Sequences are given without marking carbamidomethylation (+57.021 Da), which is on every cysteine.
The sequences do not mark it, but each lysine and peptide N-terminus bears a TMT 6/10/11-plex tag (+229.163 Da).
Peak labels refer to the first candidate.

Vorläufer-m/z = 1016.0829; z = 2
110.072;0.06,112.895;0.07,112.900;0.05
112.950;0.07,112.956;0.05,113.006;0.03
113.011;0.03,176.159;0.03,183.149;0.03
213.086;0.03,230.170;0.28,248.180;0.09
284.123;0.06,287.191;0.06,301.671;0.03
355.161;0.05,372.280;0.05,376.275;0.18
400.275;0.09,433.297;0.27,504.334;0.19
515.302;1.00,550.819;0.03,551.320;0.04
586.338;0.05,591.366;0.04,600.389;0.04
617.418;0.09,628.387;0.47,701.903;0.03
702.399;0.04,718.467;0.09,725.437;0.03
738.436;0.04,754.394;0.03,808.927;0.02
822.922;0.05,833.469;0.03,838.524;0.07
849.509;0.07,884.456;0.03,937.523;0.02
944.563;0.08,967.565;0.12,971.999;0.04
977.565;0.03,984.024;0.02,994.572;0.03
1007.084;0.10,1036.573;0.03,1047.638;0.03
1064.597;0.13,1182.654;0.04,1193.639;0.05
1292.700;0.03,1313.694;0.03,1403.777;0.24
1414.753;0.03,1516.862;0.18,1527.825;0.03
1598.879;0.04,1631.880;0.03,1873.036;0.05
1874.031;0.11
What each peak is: 376.275 -> y1 +K, 433.297 -> y2 +G, 504.334 -> y3 +A, 617.418 -> y4 +L, 718.467 -> y5 +T, 849.509 -> y6 +M, 977.565 -> y7 +Q, 1064.597 -> y8 +S, 1193.639 -> y9 +E, 1403.777 -> y11 +PL, 1516.862 -> y12 +L, 1631.880 -> y13 +D, 287.191 -> b1 +G, 400.275 -> b2 +L, 515.302 -> b3 +D, 628.387 -> b4 +L, 725.437 -> b5 +P, 838.524 -> b6 +L, 967.565 -> b7 +E, 1182.654 -> b9 +SQ, 1313.694 -> b10 +M, 1414.753 -> b11 +T, 1527.825 -> b12 +L, 1598.879 -> b13 +A, 600.389 -> y4-NH3, 372.280 -> a2, 1007.084 -> prec-H2O^2+, 230.170 -> tag ion
ID: GLDLPLESQMTLAGK (very high)
Elemental formula: C84[13C]8H157N19[15N]2O27S | Precursor mass error: +1.2 ppm | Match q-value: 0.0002 | From protein: NAD(P)/FAD-dependent oxidoreductase (DQK91_13315, A0A6P1ZG25) | Protein's organism: Oceanidesulfovibrio marinus | Observed mass: 2030.151 Da | Residues whose order the peaks leave open: none

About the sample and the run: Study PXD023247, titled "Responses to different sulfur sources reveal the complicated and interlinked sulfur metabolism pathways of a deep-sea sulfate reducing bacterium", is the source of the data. Material from Oceanidesulfovibrio marinus was analysed. Conditions of this sample: run type: fraction series; strain: CS1; material: cells. The digestion used trypsin. Instrument: Q Exactive Plus, HCD.